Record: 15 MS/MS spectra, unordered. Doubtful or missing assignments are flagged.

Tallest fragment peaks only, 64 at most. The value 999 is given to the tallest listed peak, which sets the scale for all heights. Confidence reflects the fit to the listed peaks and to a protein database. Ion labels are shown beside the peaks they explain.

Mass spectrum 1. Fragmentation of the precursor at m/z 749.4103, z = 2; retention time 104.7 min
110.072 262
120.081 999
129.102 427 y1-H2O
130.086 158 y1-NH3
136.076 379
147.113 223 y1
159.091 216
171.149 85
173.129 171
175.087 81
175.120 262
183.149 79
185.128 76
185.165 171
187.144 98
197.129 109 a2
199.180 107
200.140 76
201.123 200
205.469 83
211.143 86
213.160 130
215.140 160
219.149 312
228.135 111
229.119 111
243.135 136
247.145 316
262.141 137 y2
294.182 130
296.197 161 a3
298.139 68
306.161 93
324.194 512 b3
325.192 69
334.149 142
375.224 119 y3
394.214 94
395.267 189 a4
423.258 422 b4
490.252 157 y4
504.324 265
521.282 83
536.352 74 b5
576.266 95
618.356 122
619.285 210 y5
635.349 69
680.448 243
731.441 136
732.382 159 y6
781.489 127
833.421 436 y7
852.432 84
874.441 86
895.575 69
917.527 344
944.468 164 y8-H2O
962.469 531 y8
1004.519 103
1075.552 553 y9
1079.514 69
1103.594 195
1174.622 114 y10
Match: [Glu->pyro-Glu]-EIVVLETLEDIDK (75%)

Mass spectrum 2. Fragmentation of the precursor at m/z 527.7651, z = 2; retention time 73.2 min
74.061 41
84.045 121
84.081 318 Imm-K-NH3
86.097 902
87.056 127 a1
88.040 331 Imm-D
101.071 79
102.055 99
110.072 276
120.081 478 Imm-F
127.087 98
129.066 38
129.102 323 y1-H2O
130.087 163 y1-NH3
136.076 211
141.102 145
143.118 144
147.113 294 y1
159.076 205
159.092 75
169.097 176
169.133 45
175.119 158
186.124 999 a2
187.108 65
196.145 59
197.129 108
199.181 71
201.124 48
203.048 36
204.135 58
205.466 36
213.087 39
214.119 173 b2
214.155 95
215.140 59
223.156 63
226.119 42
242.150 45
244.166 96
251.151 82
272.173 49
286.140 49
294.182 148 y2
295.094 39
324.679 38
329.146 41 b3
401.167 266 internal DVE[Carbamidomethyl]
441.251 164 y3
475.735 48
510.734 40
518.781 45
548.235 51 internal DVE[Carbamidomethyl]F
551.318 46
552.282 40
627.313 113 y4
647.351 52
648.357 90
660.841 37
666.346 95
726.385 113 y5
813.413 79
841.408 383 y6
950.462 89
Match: NVDVE[Carbamidomethyl]FFK (90%)

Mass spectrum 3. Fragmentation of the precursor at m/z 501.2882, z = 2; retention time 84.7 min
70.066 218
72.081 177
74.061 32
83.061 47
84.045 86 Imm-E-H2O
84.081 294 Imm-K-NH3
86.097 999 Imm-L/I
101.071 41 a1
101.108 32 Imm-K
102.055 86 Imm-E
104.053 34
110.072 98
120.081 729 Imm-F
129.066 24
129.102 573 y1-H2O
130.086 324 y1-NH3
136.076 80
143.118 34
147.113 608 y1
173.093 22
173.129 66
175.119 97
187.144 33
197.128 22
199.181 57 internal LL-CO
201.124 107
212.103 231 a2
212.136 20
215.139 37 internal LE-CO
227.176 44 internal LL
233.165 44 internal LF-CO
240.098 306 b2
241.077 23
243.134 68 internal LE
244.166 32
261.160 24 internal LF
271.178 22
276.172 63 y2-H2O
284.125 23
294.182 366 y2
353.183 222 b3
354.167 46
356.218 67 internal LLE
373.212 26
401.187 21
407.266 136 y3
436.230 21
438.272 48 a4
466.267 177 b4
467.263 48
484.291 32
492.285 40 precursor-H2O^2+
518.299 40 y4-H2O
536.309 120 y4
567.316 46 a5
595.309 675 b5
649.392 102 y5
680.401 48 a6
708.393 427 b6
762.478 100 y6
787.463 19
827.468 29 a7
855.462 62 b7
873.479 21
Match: QE[Dehydrated]LLELFK (90%)

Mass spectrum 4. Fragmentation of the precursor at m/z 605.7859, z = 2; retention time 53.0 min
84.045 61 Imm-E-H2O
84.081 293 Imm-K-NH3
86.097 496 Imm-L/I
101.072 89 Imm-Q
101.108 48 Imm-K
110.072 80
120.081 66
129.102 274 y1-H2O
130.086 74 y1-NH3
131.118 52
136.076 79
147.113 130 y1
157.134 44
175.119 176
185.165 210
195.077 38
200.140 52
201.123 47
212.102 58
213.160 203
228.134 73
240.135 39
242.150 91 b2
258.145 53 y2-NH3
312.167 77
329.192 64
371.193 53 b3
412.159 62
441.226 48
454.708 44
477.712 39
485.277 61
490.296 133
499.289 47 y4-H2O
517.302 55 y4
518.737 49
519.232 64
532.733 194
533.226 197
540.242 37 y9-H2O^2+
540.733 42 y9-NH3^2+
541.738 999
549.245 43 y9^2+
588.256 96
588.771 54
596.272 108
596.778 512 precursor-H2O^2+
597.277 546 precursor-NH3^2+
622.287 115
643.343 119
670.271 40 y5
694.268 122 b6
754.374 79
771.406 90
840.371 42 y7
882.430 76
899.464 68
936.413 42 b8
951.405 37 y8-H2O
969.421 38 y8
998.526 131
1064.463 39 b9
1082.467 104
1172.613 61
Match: IQEVADELQK with a calcium ion in place of two protons (+37.947 Da); the site is not settled (90%)

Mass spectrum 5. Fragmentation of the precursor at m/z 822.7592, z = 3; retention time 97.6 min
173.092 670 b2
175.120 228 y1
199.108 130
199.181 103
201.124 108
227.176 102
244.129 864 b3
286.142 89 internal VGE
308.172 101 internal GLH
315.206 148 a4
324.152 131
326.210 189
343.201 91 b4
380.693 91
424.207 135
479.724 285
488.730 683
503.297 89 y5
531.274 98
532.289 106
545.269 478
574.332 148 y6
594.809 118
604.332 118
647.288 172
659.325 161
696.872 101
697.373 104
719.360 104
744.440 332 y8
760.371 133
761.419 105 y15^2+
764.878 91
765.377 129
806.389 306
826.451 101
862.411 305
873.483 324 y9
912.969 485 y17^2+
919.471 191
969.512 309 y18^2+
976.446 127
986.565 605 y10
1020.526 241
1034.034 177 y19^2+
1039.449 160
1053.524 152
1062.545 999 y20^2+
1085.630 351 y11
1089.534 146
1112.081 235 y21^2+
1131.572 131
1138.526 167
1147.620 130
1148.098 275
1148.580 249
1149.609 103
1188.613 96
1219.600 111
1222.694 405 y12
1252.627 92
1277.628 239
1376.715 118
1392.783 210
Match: TAAVGEIC[Propionamide]EEGLHVLEGLAASGLR (70%)

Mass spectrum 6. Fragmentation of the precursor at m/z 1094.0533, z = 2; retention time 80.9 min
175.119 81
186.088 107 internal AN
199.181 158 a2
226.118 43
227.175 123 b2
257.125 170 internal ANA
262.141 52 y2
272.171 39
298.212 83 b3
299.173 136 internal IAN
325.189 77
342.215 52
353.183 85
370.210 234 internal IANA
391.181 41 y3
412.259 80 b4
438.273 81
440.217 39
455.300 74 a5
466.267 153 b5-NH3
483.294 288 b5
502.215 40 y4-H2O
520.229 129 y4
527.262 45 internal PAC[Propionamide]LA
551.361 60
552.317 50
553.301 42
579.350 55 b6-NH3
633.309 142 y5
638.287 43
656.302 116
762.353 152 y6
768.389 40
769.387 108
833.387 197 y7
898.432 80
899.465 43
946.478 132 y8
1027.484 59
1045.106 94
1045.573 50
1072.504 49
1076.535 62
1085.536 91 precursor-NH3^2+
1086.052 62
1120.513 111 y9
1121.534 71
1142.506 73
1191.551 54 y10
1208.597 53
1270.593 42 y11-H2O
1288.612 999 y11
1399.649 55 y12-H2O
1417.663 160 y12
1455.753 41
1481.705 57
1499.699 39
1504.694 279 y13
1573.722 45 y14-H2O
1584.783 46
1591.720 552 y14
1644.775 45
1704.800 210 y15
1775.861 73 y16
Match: IIANALSSEPAC[Propionamide]LAEIEEDK (90%)

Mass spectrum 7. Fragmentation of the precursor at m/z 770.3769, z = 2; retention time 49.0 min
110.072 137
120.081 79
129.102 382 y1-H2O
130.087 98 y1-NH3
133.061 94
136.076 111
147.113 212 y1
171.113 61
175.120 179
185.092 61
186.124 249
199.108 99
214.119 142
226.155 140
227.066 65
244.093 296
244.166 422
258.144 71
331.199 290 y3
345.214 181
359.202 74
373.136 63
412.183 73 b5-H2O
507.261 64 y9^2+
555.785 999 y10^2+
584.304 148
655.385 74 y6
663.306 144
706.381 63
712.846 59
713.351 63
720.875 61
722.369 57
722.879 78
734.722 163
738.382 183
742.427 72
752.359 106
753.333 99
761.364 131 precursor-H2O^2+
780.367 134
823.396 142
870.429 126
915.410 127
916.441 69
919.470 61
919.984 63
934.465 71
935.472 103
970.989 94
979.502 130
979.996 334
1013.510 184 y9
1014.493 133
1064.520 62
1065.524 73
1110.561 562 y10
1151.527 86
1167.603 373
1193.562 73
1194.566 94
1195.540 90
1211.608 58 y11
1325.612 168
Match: GSSPTPPC[Propionamide]SPVQPSK (65%) or DQEPSLSSHVDPTK (15%) or GSSPTPPC[Propionamide]SPVQSPK (10%)

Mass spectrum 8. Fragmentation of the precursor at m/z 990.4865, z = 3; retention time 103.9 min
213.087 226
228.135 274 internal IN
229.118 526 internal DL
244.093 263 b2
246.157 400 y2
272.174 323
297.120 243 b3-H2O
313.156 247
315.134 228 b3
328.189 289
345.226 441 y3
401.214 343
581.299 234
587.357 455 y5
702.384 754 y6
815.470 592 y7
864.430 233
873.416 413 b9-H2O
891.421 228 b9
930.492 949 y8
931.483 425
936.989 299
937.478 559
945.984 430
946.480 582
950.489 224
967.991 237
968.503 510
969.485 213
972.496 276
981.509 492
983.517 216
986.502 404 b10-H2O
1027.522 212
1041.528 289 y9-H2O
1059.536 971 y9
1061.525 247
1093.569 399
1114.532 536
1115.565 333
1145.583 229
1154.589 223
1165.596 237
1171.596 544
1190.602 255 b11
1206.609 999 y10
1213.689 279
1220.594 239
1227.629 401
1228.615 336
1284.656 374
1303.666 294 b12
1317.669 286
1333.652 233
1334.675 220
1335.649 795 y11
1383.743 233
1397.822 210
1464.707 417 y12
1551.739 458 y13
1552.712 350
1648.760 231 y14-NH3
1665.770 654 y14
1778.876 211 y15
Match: ENAFSLGATLWINSEEFEDLDEIVAR with an M+1 precursor (99%)

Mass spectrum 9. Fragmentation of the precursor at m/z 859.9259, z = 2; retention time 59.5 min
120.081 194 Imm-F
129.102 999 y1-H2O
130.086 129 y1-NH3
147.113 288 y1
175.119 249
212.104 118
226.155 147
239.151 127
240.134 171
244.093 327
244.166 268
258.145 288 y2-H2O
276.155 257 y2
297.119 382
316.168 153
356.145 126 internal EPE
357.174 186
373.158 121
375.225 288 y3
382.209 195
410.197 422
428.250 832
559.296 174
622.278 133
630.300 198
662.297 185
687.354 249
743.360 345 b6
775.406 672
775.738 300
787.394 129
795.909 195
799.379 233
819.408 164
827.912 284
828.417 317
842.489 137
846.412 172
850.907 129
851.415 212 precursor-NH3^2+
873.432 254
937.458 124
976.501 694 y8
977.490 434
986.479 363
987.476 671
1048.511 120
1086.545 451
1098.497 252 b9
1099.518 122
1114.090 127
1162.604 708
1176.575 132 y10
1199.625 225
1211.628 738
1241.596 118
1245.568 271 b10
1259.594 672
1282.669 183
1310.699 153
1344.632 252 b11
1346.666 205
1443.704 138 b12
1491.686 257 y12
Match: KVE[Carbamidomethyl]EAEPEEFVVEK (35%) or KVEE[Carbamidomethyl]AEPEEFVVEK (35%)
These differ only in where the modification sits.

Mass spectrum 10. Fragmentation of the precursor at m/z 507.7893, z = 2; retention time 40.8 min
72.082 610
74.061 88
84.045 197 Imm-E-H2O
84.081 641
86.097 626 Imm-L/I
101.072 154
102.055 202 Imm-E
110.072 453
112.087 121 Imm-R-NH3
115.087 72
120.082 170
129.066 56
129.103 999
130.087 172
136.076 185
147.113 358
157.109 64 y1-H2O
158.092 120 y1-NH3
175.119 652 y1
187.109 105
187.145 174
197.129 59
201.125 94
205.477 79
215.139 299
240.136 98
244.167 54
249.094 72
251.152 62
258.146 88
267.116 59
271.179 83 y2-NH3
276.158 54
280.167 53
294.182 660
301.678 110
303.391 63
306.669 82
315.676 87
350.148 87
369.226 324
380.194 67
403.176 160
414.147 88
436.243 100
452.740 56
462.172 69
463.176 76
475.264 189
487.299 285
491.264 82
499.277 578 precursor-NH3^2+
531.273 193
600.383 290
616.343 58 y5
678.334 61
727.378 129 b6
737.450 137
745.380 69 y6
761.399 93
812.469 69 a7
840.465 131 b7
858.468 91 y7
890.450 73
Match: RLEE[Carbamidomethyl]AALR (30%)

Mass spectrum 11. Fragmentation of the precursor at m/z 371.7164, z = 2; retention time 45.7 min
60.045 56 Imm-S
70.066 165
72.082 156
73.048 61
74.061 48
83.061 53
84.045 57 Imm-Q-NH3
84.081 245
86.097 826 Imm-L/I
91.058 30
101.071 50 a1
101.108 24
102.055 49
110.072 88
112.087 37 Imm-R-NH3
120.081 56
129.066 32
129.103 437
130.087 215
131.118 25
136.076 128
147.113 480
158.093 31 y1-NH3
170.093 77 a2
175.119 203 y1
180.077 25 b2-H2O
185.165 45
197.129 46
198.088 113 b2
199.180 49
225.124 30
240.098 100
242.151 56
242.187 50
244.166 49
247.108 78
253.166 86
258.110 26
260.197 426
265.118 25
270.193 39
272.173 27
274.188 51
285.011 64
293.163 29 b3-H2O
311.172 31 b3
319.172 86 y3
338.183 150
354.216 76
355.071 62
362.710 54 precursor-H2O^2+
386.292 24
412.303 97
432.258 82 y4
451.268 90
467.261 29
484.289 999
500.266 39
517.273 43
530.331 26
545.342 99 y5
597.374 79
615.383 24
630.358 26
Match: QS[Dehydrated]LLGSR (50%)

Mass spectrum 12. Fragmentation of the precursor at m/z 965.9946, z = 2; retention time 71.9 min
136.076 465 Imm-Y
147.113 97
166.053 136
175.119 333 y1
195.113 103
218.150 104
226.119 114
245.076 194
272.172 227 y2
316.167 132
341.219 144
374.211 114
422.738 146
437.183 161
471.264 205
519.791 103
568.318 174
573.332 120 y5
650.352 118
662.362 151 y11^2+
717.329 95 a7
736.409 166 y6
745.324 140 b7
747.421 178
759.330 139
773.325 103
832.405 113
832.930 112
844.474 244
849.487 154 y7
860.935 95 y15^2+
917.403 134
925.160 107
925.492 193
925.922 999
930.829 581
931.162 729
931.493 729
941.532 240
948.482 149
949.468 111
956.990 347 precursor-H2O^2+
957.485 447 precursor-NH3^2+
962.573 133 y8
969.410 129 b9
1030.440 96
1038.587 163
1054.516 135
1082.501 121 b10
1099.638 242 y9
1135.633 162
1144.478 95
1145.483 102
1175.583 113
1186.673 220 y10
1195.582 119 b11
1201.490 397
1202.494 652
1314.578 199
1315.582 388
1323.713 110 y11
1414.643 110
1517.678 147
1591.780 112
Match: LN[Ammonia-loss]GPQDHSHLLYSTIPR (70%)

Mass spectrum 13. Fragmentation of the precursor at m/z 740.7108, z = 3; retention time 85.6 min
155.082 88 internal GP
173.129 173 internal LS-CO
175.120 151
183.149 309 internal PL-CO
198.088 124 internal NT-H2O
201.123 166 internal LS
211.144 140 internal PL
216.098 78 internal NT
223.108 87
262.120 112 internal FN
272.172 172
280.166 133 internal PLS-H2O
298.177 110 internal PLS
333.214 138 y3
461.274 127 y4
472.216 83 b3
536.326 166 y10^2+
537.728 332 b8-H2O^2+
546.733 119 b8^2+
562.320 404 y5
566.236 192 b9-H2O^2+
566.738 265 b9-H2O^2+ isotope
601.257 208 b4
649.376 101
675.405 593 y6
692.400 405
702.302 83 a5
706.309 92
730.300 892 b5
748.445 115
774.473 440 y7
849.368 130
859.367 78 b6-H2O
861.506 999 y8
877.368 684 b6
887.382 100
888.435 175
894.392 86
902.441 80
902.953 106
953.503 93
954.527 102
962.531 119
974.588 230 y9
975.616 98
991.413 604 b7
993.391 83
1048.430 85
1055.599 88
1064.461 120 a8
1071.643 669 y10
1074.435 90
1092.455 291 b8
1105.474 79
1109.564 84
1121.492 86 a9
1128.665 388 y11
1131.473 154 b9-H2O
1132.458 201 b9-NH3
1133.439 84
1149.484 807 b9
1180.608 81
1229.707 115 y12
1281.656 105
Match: [Carbamidomethyl]-REEEEFNTGPLSVLTQSVK (25%) or RE[Carbamidomethyl]EEEFNTGPLSVLTQSVK (20%) or REE[Carbamidomethyl]EEFNTGPLSVLTQSVK (20%)
These differ only in where the modification sits.

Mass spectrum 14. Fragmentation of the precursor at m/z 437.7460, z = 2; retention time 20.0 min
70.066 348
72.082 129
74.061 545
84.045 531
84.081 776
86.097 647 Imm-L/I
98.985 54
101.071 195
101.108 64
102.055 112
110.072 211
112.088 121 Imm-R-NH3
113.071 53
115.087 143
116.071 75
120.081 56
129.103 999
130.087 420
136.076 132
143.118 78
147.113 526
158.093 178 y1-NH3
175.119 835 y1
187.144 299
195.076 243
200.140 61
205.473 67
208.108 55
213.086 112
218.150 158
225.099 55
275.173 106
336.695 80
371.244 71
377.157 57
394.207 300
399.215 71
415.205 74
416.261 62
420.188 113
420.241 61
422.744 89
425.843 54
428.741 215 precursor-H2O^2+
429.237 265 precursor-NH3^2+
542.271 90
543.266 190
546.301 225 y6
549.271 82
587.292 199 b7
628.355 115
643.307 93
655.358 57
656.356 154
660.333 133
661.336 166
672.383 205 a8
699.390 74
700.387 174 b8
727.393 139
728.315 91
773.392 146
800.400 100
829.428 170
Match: SGR[Dimethyl]GGSGIR (35%)

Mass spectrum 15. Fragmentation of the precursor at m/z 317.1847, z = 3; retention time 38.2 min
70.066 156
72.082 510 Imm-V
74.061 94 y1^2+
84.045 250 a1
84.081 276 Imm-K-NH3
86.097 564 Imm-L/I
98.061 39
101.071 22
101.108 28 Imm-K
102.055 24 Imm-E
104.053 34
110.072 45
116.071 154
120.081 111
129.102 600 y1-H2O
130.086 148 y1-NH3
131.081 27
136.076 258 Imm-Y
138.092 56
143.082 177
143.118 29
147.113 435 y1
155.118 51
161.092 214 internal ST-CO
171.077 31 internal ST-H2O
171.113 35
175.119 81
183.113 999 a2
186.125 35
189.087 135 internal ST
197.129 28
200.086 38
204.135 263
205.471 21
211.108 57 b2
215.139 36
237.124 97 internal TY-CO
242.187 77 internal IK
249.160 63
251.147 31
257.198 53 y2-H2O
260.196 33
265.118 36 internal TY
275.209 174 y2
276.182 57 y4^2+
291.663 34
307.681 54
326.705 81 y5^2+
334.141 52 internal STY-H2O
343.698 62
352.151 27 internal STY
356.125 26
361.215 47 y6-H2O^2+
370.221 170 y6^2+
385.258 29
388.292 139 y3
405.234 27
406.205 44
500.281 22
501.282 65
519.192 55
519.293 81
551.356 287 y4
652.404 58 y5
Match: [Glu->pyro-Glu]-EVSTYIKK (70%)

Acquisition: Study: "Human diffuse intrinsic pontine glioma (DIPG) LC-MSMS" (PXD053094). The sample was prepared from Homo sapiens. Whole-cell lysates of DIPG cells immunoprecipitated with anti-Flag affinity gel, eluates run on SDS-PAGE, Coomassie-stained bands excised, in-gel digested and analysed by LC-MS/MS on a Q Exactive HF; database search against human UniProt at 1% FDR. Conditions of this sample: material: anti-Flag immunoprecipitate from whole-cell lysate; extract: Flag affinity pull-down, SDS-PAGE gel bands. Peptides were generated by digestion with trypsin. For these measurements the instrument was Q Exactive HF and fragmentation was done by HCD.